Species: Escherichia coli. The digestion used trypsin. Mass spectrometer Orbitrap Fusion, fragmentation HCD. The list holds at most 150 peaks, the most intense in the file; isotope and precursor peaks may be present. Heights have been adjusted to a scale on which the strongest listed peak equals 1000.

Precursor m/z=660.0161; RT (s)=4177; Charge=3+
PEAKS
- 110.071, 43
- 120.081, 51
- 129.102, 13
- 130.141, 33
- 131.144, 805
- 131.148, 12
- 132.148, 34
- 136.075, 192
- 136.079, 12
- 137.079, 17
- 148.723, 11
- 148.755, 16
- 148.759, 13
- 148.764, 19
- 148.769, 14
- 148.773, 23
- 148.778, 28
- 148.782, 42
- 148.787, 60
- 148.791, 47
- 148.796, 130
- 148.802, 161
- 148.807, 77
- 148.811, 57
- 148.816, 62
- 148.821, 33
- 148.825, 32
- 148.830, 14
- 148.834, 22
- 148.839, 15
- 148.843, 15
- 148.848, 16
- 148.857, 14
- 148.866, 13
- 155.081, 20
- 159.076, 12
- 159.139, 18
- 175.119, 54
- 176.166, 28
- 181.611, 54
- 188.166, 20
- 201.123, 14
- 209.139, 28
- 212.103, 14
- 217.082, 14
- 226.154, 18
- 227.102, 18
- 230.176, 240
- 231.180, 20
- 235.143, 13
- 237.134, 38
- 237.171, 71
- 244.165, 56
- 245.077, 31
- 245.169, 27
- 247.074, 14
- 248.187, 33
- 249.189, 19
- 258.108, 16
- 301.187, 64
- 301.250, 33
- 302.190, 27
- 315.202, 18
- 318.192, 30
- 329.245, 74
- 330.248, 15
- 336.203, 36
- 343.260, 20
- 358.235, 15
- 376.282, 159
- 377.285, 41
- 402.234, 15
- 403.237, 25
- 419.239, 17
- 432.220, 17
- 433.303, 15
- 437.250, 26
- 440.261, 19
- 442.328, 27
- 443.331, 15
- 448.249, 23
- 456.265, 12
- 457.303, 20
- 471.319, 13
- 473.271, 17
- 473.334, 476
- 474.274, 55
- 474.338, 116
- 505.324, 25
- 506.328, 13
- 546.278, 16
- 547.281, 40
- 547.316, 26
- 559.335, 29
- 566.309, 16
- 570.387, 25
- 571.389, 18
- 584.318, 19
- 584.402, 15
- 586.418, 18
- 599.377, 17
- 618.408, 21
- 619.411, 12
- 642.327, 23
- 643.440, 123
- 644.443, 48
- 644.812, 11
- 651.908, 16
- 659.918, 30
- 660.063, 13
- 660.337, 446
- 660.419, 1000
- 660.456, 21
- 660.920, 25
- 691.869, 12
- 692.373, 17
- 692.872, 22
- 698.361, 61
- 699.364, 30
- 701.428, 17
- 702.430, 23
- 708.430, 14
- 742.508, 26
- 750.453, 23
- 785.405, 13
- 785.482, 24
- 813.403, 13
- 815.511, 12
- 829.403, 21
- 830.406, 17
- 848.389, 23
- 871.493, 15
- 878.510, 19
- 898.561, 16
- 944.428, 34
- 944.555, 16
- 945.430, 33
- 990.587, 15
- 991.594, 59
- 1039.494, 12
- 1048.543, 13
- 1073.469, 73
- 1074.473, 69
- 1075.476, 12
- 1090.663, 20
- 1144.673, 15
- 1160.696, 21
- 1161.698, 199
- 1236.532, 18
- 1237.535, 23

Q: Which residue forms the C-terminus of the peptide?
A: Lysine (K)

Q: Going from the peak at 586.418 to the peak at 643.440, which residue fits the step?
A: A difference of 57.022 is observed; it matches glycine (G), residue mass 57.021.

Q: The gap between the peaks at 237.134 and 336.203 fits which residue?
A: A difference of 99.069 is observed; it matches valine (V), residue mass 99.068.

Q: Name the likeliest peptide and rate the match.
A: HVVTFNMDEYVGLPK(tmt) (confidence 0.99)

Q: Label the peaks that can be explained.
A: 110.071 -> H immonium, 120.081 -> F immonium, 130.141 -> reporter, 131.144 -> reporter, 131.148 -> reporter, 132.148 -> reporter 13C, 136.075 -> Y immonium, 137.079 -> Y immonium 13C, 209.139 -> a2, 237.134 -> b2, 237.171 -> y2^2+, 318.192 -> b3-H2O, 336.203 -> b3, 419.239 -> b4-H2O, 437.250 -> b4, 473.334 -> y2, 474.338 -> y2 13C, 566.309 -> b5-H2O, 584.318 -> b5, 586.418 -> y3, 643.440 -> y4, 644.443 -> y4 13C, 698.361 -> b6, 699.364 -> b6 13C, 742.508 -> y5, 813.403 -> y12-NH3^2+, 829.403 -> b7, 830.406 -> b7 13C, 944.428 -> b8, 945.430 -> b8 13C, 1073.469 -> b9, 1074.473 -> b9 13C, 1075.476 -> b9 13C2, 1236.532 -> b10, 1237.535 -> b10 13C

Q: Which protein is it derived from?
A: Glucosamine-6-phosphate deaminase (nagB, P0A760), residues 65 to 79.

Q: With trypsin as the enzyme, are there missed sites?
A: It has none.